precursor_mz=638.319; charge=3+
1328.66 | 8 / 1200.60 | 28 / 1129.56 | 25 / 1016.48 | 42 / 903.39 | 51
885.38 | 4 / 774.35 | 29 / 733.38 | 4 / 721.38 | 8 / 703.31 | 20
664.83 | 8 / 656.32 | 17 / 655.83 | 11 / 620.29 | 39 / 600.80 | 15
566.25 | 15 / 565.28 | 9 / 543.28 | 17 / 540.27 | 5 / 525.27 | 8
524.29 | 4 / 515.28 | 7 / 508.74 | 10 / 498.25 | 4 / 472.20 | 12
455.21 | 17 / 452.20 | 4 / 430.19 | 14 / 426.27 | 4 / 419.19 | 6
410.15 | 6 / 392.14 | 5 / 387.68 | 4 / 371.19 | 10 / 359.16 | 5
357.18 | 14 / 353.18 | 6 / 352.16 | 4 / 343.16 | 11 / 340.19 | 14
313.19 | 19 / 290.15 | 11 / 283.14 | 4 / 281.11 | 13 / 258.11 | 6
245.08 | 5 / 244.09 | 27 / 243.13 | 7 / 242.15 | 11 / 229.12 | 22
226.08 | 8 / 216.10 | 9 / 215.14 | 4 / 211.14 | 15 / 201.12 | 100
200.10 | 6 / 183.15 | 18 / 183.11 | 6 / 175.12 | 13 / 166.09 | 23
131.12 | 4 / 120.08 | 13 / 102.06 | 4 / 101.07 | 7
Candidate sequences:
* DLNELQALIEAHFEN[+0.9840]R, 99%
Matched intensity: 73%
Backbone bonds with an ion: 14 of 15
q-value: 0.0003
Source protein: Troponin T, cardiac muscle (TNNT2, P45379)
Protein positions: 108-123
Observed mass: 1911.935 Da
Residues whose order the peaks leave open: D1-L2
Fragment annotation: 101.07 imm Q | 102.06 imm E | 120.08 imm F | 175.12 y1 | 200.10 int(QA) | 201.12 a2 | 215.14 int(EL-CO) | 216.10 int(NE-CO) | 226.08 int(NE-H2O) | 229.12 b2 | 242.15 int(LQ) | 243.13 int(EL) | 244.09 int(NE) | 245.08 int(EN[+0.9840]) | 290.15 y2 | 313.19 int(LQA) | 343.16 b3 | 352.16 y5 2+ | 353.18 int(ELQ-H2O) | 357.18 int(LNE) | 371.19 int(ELQ) | 387.68 y6 2+ | 392.14 int(FEN[+0.9840]) | 419.19 y3 | 426.27 int(LQAL) | 452.20 y7 2+ | 472.20 b4 | 508.74 y8 2+ | 565.28 y9 2+ | 566.25 y4 | 600.80 y10 2+ | 655.83 y11-H2O 2+ | 656.32 y11-NH3 2+ | 664.83 y11 2+ | 703.31 y5 | 721.38 y12 2+ | 774.35 y6 | 885.38 y7-H2O | 903.39 y7 | 1016.48 y8 | 1129.56 y9 | 1200.60 y10 | 1328.66 y11

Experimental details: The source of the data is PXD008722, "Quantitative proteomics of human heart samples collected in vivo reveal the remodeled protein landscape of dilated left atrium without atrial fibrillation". Source organism: Homo sapiens. Cleavage enzyme: trypsin. Spectra were recorded on Q Exactive using HCD fragmentation.